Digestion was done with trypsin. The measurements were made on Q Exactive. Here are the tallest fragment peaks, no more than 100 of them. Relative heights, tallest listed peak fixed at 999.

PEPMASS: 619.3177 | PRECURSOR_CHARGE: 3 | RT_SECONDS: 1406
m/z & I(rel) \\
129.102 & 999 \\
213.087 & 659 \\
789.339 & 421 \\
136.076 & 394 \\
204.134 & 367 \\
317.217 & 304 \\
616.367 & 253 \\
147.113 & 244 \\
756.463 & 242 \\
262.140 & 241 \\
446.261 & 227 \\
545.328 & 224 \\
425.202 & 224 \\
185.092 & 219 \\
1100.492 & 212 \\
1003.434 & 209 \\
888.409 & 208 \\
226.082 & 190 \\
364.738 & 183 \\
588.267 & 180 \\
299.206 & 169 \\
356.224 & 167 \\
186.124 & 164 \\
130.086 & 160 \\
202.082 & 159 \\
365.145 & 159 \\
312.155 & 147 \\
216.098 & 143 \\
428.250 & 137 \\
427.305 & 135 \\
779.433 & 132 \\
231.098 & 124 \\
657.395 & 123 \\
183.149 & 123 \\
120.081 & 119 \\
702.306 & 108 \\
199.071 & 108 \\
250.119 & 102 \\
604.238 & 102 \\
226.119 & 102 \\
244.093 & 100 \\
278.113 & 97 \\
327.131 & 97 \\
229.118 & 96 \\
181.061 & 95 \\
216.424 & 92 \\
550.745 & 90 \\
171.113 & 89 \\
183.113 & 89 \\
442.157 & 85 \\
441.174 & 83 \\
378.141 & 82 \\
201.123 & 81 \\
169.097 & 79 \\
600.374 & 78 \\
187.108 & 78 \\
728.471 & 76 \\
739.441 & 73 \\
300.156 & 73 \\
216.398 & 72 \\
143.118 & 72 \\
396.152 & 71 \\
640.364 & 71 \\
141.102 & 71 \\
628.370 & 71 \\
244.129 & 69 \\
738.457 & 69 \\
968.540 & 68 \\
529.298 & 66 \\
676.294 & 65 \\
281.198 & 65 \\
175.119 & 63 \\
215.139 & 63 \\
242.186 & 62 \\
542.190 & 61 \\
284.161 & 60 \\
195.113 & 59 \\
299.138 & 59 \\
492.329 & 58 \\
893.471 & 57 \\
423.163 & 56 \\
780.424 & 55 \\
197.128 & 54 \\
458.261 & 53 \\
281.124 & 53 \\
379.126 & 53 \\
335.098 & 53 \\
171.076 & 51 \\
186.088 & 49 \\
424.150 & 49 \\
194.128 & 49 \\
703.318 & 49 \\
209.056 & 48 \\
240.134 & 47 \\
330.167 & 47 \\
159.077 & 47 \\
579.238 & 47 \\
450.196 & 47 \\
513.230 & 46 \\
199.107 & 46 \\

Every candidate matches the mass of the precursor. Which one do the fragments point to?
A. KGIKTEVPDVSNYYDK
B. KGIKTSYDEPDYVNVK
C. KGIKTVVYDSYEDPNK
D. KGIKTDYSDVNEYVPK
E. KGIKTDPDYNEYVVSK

A, KGIKTEVPDVSNYYDK. Looking at matched b and y ions, we get 16 for A, 5 for B, 4 for C, 5 for D and 4 for E.

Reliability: 0.99
What each peak is:
147.113	y1
262.140	y2
425.202	y3
588.267	y4
702.306	y5
789.339	y6
888.409	y7
1003.434	y8
1100.492	y9
550.745	y9²⁺
186.124	b2
299.206	b3
427.305	b4
657.395	b6
756.463	b7
968.540	b9
129.102	y1-H2O
130.086	y1-NH3
244.129	y2-H2O
169.097	b2-NH3
281.198	b3-H2O
141.102	b3-H2O²⁺
640.364	b6-NH3
738.457	b7-H2O
739.441	b7-NH3
728.471	a7
312.155	int(VPD)
330.167	int(TEV)
365.145	int(SNY)
441.174	int(NYY)
442.157	int(YYD)
458.261	int(KTEV)
513.230	int(PDVSN)
676.294	int(PDVSNY)
136.076	imm Y